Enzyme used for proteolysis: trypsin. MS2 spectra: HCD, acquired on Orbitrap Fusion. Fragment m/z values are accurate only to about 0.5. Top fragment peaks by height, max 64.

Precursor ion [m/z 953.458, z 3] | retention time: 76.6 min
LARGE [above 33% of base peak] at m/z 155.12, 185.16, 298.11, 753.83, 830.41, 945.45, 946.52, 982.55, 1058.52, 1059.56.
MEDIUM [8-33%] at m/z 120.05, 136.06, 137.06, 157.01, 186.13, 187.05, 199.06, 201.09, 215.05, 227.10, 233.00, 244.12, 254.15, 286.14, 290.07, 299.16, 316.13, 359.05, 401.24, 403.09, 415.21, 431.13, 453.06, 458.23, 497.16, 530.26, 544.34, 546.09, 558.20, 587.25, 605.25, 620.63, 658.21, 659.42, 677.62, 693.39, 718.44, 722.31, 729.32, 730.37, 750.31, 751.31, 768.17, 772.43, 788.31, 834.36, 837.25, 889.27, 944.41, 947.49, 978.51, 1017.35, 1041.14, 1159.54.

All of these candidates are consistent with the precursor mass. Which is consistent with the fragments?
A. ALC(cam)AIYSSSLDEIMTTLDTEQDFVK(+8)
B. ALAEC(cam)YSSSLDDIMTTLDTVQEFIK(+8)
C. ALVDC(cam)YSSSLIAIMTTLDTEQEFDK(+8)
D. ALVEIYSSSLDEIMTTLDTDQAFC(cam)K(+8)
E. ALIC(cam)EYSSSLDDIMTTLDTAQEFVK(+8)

E. b and y ions that find a matching peak: 6 for A, 6 for B, 6 for C, 3 for D and 17 for E.

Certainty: 0.99
Matched peaks: y1 at 155.12; y2 at 254.15; y3 at 401.24; y3++ at 201.09; y4 at 530.26; y5 at 658.21; y6 at 729.32; y7 at 830.41; y8 at 945.45; y9 at 1058.52; y10 at 1159.54; b2 at 185.16; b3 at 298.11; b4 at 458.23; b5 at 587.25; b6 at 750.31; b7 at 837.25; y1-H2O at 137.06; a2 at 157.01; a6 at 722.31; F immonium at 120.05; Y immonium at 136.06; y6 M+1 at 730.37; b6 M+1 at 751.31; y8 M+1 at 946.52; y9 M+1 at 1059.56